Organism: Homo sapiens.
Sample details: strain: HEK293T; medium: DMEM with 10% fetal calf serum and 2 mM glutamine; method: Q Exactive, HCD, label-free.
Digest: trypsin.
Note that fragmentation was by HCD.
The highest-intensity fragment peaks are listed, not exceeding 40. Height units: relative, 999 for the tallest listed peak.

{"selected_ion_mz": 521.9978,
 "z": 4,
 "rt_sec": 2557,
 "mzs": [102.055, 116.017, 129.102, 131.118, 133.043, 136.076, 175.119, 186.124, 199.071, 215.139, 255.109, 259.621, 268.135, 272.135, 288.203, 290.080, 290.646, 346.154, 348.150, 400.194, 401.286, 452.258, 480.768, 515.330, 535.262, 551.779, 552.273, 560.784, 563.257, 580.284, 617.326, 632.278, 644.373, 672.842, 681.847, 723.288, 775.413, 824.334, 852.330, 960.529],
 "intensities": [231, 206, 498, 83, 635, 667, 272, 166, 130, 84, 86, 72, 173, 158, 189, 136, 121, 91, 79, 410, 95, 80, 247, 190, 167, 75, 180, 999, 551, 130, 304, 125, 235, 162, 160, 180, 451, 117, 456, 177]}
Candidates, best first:
  DRQYC(cam)ELC(cam)GKMENLLR [0.99]
Calculated monoisotopic mass: 2083.9602 Da; Backbone bonds with an ion: 14 of 15; Protein match: Egl nine homolog 1 (EGLN1, Q9GZT9); Protein positions: 17-32; Organism: Homo sapiens; Precursor neutral mass: 2083.962 Da; Residues the ladder does not order: D1-R2
Annotation:
102.06: immonium E
133.04: immonium C(cam)
136.08: immonium Y
175.12: y1
186.12: internal-GK
255.11: b2-NH3
272.14: b2
288.20: y2
290.08: internal-C(cam)E
346.15: internal-C(cam)GK
400.19: b3
401.29: y3
452.26: y7++
480.77: y8++
515.33: y4
535.26: a4
551.78: y9-H2O++
552.27: y9-NH3++
560.78: y9++
563.26: b4
617.33: y10++
644.37: y5
672.84: y11-H2O++
681.85: y11++
723.29: b5
775.41: y6
824.33: a6
852.33: b6
960.53: y8